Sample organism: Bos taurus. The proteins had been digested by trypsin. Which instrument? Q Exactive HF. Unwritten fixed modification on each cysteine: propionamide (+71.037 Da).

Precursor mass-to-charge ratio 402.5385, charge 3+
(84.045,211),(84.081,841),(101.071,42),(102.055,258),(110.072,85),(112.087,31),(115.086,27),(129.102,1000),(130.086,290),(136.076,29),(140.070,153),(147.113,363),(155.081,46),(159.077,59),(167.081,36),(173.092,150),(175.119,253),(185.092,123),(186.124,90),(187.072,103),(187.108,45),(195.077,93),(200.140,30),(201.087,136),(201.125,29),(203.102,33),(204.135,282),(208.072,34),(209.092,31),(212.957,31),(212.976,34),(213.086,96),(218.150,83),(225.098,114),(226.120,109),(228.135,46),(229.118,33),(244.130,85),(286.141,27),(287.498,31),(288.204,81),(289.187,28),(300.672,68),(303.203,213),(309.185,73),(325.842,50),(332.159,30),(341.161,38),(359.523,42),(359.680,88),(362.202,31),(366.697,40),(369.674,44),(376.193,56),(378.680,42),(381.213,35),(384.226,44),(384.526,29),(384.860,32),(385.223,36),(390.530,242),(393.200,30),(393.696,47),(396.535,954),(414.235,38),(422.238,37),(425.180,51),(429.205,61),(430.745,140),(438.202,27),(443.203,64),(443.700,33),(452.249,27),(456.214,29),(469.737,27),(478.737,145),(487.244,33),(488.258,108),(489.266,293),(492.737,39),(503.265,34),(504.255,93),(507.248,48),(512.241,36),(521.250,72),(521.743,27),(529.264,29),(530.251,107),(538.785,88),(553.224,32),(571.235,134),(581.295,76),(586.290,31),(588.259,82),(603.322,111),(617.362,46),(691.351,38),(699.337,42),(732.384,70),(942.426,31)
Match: ETDKDKGEVGK
Estimated confidence: firm, 99%
Modifications: none
Calculated mass: 1204.5935 Da
Intensity explained: 61%
Bond coverage: 9 of 10
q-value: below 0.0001
From protein: Rab3 GTPase-activating protein catalytic subunit (RAB3GAP1, A0A3Q1MFP2)
Order taken from the database: G7-E8
Interpreted peaks: 84.05 immonium E-H2O; 84.08 immonium K-NH3; 102.06 a1; 129.10 y1-H2O; 130.09 y1-NH3; 147.11 y1; 186.12 y2-H2O; 187.11 y2-NH3; 203.10 a2; 204.14 y2; 213.09 b2-H2O; 286.14 int(GEV); 287.50 y8+++; 300.67 y6-NH3++; 303.20 y3; 309.19 y6++; 325.84 y9+++; 359.52 y10+++; 366.70 y7++; 378.68 b7-H2O++; 396.54 precursor-H2O+++; 414.24 y4-H2O; 430.75 y8++; 443.20 b8-H2O++; 488.26 y9++; 489.27 y5; 492.74 b9-H2O++; 521.25 b10-H2O++; 521.74 b10-NH3++; 530.25 b10++; 538.79 y10++; 571.24 b5-H2O; 617.36 y6; 699.34 b6-H2O; 732.38 y7